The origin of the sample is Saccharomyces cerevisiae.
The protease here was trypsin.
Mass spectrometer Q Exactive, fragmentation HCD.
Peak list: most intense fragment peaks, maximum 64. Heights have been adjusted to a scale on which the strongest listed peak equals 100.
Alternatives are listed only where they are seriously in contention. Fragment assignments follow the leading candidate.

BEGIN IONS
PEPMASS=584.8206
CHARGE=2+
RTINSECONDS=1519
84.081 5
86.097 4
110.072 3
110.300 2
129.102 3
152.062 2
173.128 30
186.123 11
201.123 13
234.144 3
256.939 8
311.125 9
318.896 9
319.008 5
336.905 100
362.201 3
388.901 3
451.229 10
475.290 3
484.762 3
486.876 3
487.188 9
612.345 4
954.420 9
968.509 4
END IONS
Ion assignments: 234.144 (y_2), 362.201 (y_3), 475.290 (y_4), 612.345 (y_5), 968.509 (y_8), 484.762 (y_8++), 201.123 (b_2), 129.102 (y_1-H2O), 173.128 (a_2), 84.081 (Imm-K-NH3), 86.097 (Imm-L/I), 110.072 (Imm-H)
Top candidate: SLENLHLQSK (0.99)
Modifications: none
Elemental formula: C50H85N15O17
Precursor mass error: +1.6 ppm
Bonds covered: 5 of 9
Source protein: RQC trigger complex subunit RQT4 (RQT4, P36119)
Protein's organism: Saccharomyces cerevisiae
Order taken from the database: S1-L2, E3-L5, S9-K10